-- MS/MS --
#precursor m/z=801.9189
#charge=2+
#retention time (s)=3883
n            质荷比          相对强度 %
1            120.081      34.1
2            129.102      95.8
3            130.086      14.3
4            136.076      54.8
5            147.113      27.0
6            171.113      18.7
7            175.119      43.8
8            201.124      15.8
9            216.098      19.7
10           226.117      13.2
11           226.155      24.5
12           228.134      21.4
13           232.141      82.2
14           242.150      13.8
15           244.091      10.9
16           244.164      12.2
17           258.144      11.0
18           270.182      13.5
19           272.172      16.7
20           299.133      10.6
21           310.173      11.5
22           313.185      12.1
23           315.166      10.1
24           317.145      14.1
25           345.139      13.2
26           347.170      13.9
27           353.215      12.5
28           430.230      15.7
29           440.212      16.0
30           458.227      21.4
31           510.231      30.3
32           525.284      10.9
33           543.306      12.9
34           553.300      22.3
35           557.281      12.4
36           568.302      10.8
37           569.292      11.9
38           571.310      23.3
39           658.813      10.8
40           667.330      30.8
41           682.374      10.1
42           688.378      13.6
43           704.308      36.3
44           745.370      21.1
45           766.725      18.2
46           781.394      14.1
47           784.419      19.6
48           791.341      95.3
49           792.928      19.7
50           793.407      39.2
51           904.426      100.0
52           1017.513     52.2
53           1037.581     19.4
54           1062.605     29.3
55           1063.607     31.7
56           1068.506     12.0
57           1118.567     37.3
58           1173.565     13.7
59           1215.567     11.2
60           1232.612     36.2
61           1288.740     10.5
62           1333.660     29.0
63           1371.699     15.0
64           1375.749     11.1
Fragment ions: 175.119 (y1), 232.141 (y2), 347.170 (y3), 510.231 (y4), 704.308 (y5), 791.341 (y6), 904.426 (y7), 1017.513 (y8), 1118.567 (y9), 1232.612 (y10), 1333.660 (y11), 667.330 (y11(2+)), 745.370 (y13(2+)), 171.113 (b2), 270.182 (b3), 1371.699 (b12), 1215.567 (y10-17), 658.813 (y11-17(2+)), 353.215 (b4-18), 568.302 (b6-18), 569.292 (b6-17), 682.374 (b7-17), 793.407 (precursor-17(2+)), 201.124 (internal VT), 216.098 (internal TN), 258.144 (internal GVT), 299.133 (internal TNT-18), 315.166 (internal VTN), 317.145 (internal TNT), 430.230 (internal TNTI), 136.076 (Y immonium)
Proposed sequence: LGVTNTIISH[Carbamidomethyl]YDGR
Match confidence: fairly confident, 90%
Mods: carbamidomethylation on H10
Elemental formula: C69H111N21O23
Calculated monoisotopic mass: 1601.8162 Da
Error: +4.4 ppm
Bond coverage: 13 of 13
Taxon: Homo sapiens
Measured neutral mass: 1601.823 Da

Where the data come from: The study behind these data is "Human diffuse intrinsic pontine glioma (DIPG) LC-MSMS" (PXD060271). The sample was taken from Homo sapiens. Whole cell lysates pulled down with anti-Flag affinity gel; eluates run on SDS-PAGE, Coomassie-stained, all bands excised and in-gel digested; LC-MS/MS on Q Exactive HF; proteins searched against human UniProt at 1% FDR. Conditions of this sample: material: cells; extract: anti-Flag immunoprecipitation. The protein sample was treated with trypsin for digestion. Fragment spectra were generated by HCD and measured on Q Exactive HF.